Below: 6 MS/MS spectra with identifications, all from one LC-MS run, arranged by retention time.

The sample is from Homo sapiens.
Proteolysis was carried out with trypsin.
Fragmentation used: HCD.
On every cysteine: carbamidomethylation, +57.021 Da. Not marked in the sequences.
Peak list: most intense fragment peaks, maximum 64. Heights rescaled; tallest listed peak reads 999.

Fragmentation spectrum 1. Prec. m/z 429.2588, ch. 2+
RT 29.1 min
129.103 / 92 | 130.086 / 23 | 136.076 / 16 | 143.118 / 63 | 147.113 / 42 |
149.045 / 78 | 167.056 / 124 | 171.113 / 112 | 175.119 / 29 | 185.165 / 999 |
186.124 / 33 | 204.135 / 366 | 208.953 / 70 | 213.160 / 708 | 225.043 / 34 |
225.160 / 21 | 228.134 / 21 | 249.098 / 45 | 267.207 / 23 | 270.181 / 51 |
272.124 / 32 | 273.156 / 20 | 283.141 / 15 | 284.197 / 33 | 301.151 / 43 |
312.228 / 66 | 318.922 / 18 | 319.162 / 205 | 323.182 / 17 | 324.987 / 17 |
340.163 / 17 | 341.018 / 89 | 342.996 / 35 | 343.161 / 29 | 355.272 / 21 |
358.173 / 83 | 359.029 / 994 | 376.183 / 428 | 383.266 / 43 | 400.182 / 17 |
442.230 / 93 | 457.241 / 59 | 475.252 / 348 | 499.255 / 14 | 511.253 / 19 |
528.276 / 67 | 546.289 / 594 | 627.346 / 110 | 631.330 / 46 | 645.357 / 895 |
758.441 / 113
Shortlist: {"VLVAVGN(deam)GK": "confident"}
Taxon: Homo sapiens | Order not shown by the fragments: none
Annotation: a2 185.165, y7 645.357, b2 213.160, y6 546.289, y4 376.183, y2 204.135, y5 475.252, y3 319.162, y8 758.441, int VA 171.113, y1-H2O 129.103, y4-H2O 358.173, b3 312.228, int VA-CO 143.118, int VAV 270.181, b4 383.266, y3-H2O 301.151, y1 147.113, y2-H2O 186.124, int LVA 284.197, int VGN(deam) 272.124, int AVGN(deam) 343.161, y1-NH3 130.086, int AVG 228.134, a4 355.272, y7++ 323.182

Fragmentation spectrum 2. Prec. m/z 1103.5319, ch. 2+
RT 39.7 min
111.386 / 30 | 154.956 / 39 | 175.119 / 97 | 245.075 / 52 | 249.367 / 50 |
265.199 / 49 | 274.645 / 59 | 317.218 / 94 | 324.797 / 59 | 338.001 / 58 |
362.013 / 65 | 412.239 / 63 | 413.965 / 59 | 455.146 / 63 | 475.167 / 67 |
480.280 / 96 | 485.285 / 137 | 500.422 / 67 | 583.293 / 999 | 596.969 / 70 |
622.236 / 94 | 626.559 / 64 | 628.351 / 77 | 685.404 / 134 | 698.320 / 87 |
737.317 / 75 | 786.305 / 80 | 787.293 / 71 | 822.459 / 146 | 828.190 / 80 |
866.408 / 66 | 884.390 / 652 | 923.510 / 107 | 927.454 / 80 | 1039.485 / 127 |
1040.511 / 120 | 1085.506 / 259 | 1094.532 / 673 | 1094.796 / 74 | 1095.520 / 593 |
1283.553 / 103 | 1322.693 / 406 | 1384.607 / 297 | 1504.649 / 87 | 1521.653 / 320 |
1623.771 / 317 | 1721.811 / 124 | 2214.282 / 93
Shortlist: {"KGWLSLHTGNLDGEDHAAER": "probable"}
Taxon: Homo sapiens | Order not shown by the fragments: G2-L4, S5-L6, G9-D12, G13-E14, H16-E19
Annotation: y5 583.293, precursor-H2O++ 1094.532, y8 884.390, b12 1322.693, y14 1521.653, b15 1623.771, y13 1384.607, b7 822.459, b4 485.285, b6 685.404, y19++ 1039.485, b8 923.510, y12 1283.553, y1 175.119, y6 698.320, y14-NH3 1504.649, int ED 245.075

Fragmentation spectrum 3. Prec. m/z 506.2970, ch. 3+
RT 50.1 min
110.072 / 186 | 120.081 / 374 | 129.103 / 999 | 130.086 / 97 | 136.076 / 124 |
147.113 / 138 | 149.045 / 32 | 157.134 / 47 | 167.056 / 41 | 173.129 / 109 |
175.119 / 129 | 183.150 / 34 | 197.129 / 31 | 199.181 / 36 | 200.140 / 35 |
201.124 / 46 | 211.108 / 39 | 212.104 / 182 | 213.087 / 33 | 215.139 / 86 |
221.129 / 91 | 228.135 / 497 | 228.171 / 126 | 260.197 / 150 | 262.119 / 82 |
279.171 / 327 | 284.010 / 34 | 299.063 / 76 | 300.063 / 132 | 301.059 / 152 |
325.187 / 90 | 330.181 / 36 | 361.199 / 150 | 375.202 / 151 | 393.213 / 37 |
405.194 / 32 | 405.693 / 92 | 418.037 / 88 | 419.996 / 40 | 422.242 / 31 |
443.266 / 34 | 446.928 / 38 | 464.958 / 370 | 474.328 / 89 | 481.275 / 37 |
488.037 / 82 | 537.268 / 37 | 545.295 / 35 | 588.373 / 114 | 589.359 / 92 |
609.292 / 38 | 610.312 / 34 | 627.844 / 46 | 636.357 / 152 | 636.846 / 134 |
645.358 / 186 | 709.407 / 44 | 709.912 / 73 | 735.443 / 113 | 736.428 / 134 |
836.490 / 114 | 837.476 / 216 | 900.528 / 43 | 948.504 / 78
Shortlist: {"VKPNLQTFN(deam)TILK": "probable", "VKPNLQ(deam)TFNTILK": "unlikely", "VKPN(deam)LQTFNTILK": "unlikely"}
Taxon: Homo sapiens | Order not shown by the fragments: P3-Q6, T10-I11
Annotation (best match): y1-H2O 129.103, imm(F) 120.081, y7 837.476, y11++ 645.358, y11-H2O++ 636.357, y2 260.197, y1 147.113, y11-NH3++ 636.846, y6 736.428, b2 228.171, y1-NH3 130.086, y5 589.359, int PNL 325.187, y4 474.328, y8-NH3 948.504, y12++ isotope 709.912, y12++ 709.407, b4-NH3 422.242

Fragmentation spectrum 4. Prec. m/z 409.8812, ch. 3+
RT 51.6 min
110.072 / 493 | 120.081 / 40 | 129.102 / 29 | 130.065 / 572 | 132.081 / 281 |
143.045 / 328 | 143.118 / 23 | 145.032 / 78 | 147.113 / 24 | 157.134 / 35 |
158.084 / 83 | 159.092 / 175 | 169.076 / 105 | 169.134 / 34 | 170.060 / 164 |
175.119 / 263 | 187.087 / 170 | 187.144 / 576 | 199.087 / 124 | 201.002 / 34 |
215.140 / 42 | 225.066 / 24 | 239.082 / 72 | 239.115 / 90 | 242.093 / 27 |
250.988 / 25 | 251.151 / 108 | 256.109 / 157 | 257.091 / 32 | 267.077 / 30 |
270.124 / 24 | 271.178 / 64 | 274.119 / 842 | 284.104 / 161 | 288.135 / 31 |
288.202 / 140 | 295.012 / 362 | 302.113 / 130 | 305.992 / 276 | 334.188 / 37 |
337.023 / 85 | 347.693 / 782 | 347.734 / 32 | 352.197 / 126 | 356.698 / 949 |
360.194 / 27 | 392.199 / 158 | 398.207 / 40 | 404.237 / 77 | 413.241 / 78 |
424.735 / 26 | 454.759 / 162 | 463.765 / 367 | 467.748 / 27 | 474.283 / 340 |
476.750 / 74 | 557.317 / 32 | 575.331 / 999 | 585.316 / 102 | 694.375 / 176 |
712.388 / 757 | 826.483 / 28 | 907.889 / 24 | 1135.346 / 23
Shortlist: {"N(deam)WTIHTWIR": "confident"}
Taxon: Homo sapiens | Order not shown by the fragments: N1-W2
Annotation: y4 575.331, y5++ 356.698, a2 274.119, y5-H2O++ 347.693, y5 712.388, int TI-CO 187.144, imm(H) 110.072, y7++ 463.765, y3 474.283, y1 175.119, y5-H2O 694.375, imm(W) 159.092, y7-H2O++ 454.759, b2-H2O 284.104, y2 288.202, b2 302.113, int TIH 352.197, int IH 251.151, int HT 239.115, y6++ 413.241, y6-H2O++ 404.237, y2-NH3 271.178, int TI 215.140, int TIH-H2O 334.188, y4-H2O 557.317, int WT 288.135, int WT-H2O 270.124

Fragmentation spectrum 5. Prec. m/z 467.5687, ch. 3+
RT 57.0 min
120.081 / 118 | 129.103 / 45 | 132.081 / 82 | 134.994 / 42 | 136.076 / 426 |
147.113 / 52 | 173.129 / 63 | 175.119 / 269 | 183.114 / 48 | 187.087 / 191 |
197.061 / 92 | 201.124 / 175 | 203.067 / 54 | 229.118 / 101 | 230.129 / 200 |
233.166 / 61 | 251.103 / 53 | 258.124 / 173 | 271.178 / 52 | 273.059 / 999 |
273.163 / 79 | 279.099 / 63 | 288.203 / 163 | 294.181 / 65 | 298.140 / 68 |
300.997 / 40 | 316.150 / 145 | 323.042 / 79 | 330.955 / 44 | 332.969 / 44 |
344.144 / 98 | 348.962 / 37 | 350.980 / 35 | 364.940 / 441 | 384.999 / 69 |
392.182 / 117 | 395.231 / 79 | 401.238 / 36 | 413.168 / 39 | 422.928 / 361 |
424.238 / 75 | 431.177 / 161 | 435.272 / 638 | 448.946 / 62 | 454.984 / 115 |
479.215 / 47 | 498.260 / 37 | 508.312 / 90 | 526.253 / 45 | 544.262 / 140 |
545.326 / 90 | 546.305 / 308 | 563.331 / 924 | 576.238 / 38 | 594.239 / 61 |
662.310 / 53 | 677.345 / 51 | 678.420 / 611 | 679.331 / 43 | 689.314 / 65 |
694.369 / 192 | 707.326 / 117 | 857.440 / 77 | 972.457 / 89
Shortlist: {"LSDLDYMQFIR": "confident"}
Taxon: Homo sapiens | Order not shown by the fragments: L1-S2
Annotation: y4 563.331, y3 435.272, imm(Y) 136.076, y4-NH3 546.305, y1 175.119, y5 694.369, b2 201.124, y2 288.203, int SDLD 431.177, b3 316.150, b5 544.262, imm(F) 120.081, int LDY 392.182, b6 707.326, int DL 229.118, int DLD 344.144, y7 972.457, y6 857.440, b3-H2O 298.140, b6-H2O 689.314, int DY 279.099, a2 173.129, int SD 203.067, int DY-CO 251.103, y2-NH3 271.178, y5-NH3 677.345, b2-H2O 183.114, b5-H2O 526.253, a6 679.331

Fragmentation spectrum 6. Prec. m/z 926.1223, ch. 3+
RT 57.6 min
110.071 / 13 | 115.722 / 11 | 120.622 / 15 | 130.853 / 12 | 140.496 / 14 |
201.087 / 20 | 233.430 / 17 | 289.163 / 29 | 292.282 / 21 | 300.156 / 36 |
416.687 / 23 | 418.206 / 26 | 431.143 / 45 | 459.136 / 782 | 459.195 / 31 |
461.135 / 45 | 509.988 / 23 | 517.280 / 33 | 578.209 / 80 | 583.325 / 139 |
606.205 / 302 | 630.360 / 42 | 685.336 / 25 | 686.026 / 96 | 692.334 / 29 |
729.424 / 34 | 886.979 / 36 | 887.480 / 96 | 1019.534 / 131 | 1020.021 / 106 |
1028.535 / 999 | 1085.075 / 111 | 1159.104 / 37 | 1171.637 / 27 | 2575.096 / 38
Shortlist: {"EAVCFIPGEGHTLQEHQIVLVEGGR picked at isotope +1": "probable"}
Taxon: Homo sapiens | Order not shown by the fragments: E1-A2, C4-F5, P7-E9, G10-I18, G23-R25
Annotation: y19++ 1028.535, y19-H2O++ 1019.534, y20++ 1085.075, y19-NH3++ 1020.021, y16++ isotope 887.480, y6 630.360, b3 300.156, y16++ 886.979, y7 729.424, y5 517.280, y3 289.163, y4 418.206, b2 201.087, imm(H) 110.071